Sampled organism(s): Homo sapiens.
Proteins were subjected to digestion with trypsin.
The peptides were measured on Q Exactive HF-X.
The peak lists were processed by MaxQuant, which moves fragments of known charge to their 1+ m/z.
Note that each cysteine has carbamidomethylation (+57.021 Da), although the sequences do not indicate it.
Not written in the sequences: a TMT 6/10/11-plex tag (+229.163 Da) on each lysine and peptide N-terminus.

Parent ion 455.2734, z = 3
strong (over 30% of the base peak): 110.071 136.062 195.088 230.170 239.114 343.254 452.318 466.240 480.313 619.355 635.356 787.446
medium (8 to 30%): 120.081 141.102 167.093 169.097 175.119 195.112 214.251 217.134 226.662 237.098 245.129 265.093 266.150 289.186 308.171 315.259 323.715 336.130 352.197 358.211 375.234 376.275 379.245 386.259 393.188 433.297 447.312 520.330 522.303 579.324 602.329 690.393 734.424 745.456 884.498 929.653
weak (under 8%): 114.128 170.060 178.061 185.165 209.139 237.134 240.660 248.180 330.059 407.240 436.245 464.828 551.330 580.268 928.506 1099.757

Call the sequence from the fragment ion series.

At charge 3+, a precursor m/z of 455.2734 gives a neutral mass of 1362.798 Da.

y series, read from the C-terminus, starting from water plus a proton (19.018):
y1 175.119: +156.101 = R
y3 375.234: +200.115 = possibly L/I + S, or T + V (order not shown)
y4 522.303: +147.069 = F
y5 619.355: +97.052 = P
y6 690.393: +71.038 = A
y7 787.446: +97.053 = P
y8 884.498: +97.052 = P
What remains between the final y ion and the whole peptide (MH+)? 479.31 = possibly H + L/I, after taking off the terminal +229.16 (order not shown)

Series: b; read from: N-terminus; start: a proton (1.007):
b1 343.254: +342.247 = L/I with the terminal +229.16
b2 480.313: +137.059 = H
b? 745.456: +265.143 = an unread stretch

That gives LHPPAPF<gap 200.115>R; these steps do not settle the rest. Each L may be isoleucine.

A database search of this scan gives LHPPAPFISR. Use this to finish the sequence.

IS accounts for the 200.115 gap (calc. 200.116).
Calculated mass 1362.797 Da; observed 1362.798 Da.

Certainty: 0.99
Fragment assignments:
  110.071 H immonium
  120.081 F immonium
  141.102 int(PA-CO)
  169.097 int(PA)
  175.119 y1
  195.112 int(PP)
  217.134 int(PF-CO)
  230.170 intact tag
  240.660 b2²⁺
  245.129 int(PF)
  266.150 int(PPA)
  289.186 b3²⁺
  315.259 a1
  343.254 b1
  358.211 y3-NH3
  375.234 y3
  452.318 a2
  480.313 b2
  522.303 y4
  602.329 y5-NH3
  619.355 y5
  690.393 y6
  745.456 b5
  787.446 y7
  884.498 y8